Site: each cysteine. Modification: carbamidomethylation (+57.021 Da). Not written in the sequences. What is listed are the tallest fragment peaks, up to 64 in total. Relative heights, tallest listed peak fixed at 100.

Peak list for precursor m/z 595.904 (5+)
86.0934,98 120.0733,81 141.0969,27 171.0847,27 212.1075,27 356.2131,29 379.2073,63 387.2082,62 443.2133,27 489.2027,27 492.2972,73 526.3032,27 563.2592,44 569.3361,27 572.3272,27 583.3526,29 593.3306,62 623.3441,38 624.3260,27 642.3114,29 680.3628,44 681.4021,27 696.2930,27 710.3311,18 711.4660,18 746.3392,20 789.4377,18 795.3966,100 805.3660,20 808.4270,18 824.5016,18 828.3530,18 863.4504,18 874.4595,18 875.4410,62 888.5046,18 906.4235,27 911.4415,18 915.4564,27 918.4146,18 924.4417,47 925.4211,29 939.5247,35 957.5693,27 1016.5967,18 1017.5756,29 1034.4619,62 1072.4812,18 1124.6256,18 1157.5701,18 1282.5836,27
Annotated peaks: y3 = 379.2073, y4 = 492.2972, y5 = 593.3306, y6 = 680.3628, y7 = 795.3966, y8 = 924.4417, y11 = 1282.5836, b3 = 356.2131, b6 = 583.3526, b8 = 824.5016, b9 = 939.5247, y8-H2O = 906.4235
Proposed sequence: ILEAVGLQDIAPSPAAFPNFEDSTLFGR 90%
Modifications: none | Elemental formula: C136H207N33O42 | Matched intensity: 32% | Bond coverage: 11 of 27 | Taxon: Homo sapiens | Order not fixed by the main ion series: I1-E3, A4-G6, L7-Q8, I10-F17, P18-F20, F26-R28

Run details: Taxon: Homo sapiens. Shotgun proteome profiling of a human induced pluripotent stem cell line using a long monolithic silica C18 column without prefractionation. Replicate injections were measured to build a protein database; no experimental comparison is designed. Recorded for this sample: material: induced pluripotent stem cells; strain: 32R1-P32. Protein digestion was performed with trypsin. Measured on TripleTOF 5600.